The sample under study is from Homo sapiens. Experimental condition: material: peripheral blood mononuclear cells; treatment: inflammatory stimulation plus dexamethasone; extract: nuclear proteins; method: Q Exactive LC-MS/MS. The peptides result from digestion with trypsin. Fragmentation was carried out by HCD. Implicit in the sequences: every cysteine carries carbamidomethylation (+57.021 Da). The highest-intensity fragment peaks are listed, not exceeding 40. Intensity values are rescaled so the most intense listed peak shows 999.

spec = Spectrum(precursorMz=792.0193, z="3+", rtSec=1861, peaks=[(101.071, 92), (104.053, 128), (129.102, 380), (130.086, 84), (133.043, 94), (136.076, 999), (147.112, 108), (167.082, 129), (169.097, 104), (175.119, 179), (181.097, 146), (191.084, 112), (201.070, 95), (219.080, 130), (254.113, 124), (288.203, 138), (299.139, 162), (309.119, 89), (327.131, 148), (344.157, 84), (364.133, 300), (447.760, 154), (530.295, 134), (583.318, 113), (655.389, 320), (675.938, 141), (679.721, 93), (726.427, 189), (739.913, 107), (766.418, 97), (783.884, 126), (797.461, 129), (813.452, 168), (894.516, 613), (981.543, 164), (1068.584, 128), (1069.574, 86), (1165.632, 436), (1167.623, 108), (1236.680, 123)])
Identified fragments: 104.053 M immonium | 129.102 y1-H2O | 130.086 y1-NH3 | 133.043 C(cam) immonium | 136.076 Y immonium | 147.112 y1 | 169.097 internal-AP | 191.084 a2 | 201.070 b2-H2O | 219.080 b2 | 299.139 internal-YY-CO | 327.131 internal-YY | 364.133 b3-H2O | 447.760 y9++ | 583.318 y12++ | 655.389 y6 | 726.427 y7 | 797.461 y8 | 894.516 y9 | 981.543 y10 | 1068.584 y11 | 1165.632 y12 | 1236.680 y13
Candidate peptides:
* MSYYCSGSSDAPSSPAAPRPASK, 90%
Elemental formula: C99H152N28O36S2 | Calculated mass: 2373.0365 Da | Precursor error: -0.2 ppm | Cleavages seen: 10 of 22 | Protein: Dedicator of cytokinesis protein 8 (DOCK8, Q8NF50) | Species: Homo sapiens | Neutral mass: 2373.036 Da